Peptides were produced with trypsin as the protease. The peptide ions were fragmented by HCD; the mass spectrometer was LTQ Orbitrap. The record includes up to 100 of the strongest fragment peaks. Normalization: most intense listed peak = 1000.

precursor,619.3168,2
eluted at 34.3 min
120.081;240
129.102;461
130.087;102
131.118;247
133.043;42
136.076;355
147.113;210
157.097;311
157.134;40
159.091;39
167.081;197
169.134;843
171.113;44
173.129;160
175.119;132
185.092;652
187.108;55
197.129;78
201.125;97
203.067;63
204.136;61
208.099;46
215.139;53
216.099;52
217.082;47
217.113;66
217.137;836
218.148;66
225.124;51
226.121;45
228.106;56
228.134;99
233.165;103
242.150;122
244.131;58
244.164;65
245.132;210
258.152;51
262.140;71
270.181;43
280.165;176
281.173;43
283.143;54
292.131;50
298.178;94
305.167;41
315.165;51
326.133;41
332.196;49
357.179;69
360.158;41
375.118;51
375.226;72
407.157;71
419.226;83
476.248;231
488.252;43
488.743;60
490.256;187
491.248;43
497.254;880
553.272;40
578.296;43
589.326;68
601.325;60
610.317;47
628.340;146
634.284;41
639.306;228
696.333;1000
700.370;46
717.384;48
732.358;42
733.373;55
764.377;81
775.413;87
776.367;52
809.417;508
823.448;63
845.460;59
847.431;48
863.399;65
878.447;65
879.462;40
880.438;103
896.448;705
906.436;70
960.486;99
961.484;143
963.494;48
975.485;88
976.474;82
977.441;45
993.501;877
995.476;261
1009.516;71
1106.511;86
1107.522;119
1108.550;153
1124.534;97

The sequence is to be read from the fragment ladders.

Charge 2+ and m/z 619.3168 put the neutral mass of the precursor at 1236.619 Da.

y ladder as read from the C-terminus, with water plus a proton (19.018) as the base:
y1 147.113: +128.095 = K
y2 218.148: +71.035 = A
y3 332.196: +114.048 = N
y4 419.226: +87.030 = S
y5 476.248: +57.022 = G
y6 639.306: +163.058 = Y
y7 696.333: +57.027 = G
y8 809.417: +113.084 = L/I
y9 896.448: +87.031 = S
y10 993.501: +97.053 = P
y11 1124.534: +131.033 = M
Step from the last y ion to MH+: 113.09 = L/I

b ions, from the N-terminus, starting at a proton (1.007):
b2 245.132: +244.125 = perhaps F + P, or L/I + M (order unknown)
b 906.436: +661.304 = an unresolved gap
Going from the last b ion to the whole peptide (MH+ minus water): 313.18 = an unresolved gap

Peptide match LMPSIGYGSNAK; calc. mass 1236.617 Da. The mass differences alone cannot distinguish L from I.

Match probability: 99%
Marked peaks: y7+ 696.333 | y10++ 497.254 | y10+ 993.501 | a2+ 217.137 | y9+ 896.448 | PS internal 185.092 | y8+ 809.417 | y1-H2O+ 129.102 | Imm-Y 136.076 | PS-CO internal 157.097 | y5+ 476.248 | y6+ 639.306 | y1+ 147.113 | b2+ 245.132 | PS-H2O internal 167.081 | PSI-H2O internal 280.165 | y11-NH3+ 1107.522 | y1-NH3+ 130.087 | y2-NH3+ 201.125 | y11+ 1124.534 | PSI internal 298.178 | y10-H2O+ 975.485 | y4+ 419.226 | y10-NH3+ 976.474 | b9+ 906.436 | y2+ 218.148 | a9+ 878.447 | y10-NH3++ 488.743 | y3-NH3+ 315.165 | y3+ 332.196 | prec-H2O++ 610.317 | IG internal 171.113 | y10-H2O++ 488.252